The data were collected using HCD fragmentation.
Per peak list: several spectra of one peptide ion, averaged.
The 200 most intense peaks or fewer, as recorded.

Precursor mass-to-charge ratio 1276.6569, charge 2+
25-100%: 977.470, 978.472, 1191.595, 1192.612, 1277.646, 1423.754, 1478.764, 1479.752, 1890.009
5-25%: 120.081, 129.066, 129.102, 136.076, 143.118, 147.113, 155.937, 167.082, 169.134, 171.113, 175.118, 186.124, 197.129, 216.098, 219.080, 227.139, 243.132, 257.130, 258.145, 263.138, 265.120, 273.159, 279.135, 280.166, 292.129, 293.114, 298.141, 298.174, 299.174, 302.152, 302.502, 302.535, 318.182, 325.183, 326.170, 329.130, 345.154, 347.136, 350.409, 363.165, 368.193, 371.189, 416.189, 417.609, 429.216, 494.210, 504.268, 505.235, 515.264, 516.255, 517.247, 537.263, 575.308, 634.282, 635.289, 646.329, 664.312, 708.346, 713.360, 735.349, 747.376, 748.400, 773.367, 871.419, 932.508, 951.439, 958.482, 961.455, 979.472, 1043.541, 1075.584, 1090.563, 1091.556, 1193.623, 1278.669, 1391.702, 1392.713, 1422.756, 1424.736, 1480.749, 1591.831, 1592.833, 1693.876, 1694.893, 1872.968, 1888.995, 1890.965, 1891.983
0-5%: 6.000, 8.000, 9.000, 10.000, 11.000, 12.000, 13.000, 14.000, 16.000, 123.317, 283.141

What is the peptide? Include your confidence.
AVMSQFPVTISSITLPFVENESR (99%)

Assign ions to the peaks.
y1	175.118
y4	505.235
y5	634.282
y8	977.470
y9	1090.563
y10	1191.595
y12	1391.702
y13	1478.764
y14	1591.831
y17	1888.995
b2	171.113
b3	302.152
b5	517.247
b6	664.312
a2	143.118
int. PVT-18	280.166
int. PVT	298.174
int. MSQ-18	329.130
int. SQF-18	345.154
int. MSQ	347.136
int. SQF	363.165
int. MSQF	494.210
imm F	120.081
y8 iso1	978.472
y8 iso2	979.472
y9 iso1	1091.556
y10 iso1	1192.612
y10 iso2	1193.623
y12 iso1	1392.713
y13 iso1	1479.752
y13 iso2	1480.749
y14 iso1	1592.833

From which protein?
Phosphoenolpyruvate synthase regulatory protein (ppsR, P0A8A4), residues 26 to 48.

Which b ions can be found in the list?
b2, b3, b5 and b6.

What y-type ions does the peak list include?
y1, y4, y5, y8, y9, y10, y12, y13, y14 and y17.